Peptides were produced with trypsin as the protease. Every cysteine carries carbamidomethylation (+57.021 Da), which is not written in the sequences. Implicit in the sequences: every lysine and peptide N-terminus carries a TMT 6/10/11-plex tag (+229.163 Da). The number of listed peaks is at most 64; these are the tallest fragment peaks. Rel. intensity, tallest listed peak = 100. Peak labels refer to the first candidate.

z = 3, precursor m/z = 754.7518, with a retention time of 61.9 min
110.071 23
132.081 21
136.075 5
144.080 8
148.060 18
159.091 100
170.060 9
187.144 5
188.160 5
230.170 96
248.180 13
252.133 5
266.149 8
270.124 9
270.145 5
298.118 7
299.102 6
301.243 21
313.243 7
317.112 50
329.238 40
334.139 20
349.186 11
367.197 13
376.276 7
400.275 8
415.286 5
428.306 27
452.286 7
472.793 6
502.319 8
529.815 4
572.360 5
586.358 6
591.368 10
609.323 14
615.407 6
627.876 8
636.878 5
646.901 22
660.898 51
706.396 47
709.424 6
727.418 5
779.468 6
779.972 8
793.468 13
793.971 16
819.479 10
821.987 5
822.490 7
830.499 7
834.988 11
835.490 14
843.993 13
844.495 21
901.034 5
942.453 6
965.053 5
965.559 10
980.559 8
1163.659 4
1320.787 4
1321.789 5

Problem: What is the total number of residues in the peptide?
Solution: 16 residues long.

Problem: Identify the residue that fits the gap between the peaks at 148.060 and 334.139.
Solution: A gap of 186.079 fits tryptophan (W), residue mass 186.079.

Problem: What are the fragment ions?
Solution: y1 148.060 | y2 334.139 | y8 942.453 | b1 329.238 | b2 428.306 | b3 591.368 | b4 706.396 | b5 819.479 | b8 1320.787 | b8++ 660.898 | b9++ 709.424 | b11++ 793.468 | b12++ 843.993 | b14++ 965.053 | b12-H2O++ 834.988 | a1 301.243 | int PAT-H2O 252.133 | int PPA 266.149 | int PAT 270.145 | int PPAT 367.197 | int GK 415.286 | int SGK 502.319 | int PPATIE 609.323 | immonium Y 136.075 | immonium W 159.091 | cleaved tag 230.170 | b11++ isotope 793.971 | b12-H2O++ isotope 835.490 | b12++ isotope 844.495 | b14++ isotope 965.559 | b8 isotope 1321.789

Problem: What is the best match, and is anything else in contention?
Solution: VVYDISGKPPATIEWE
Confidence: 99%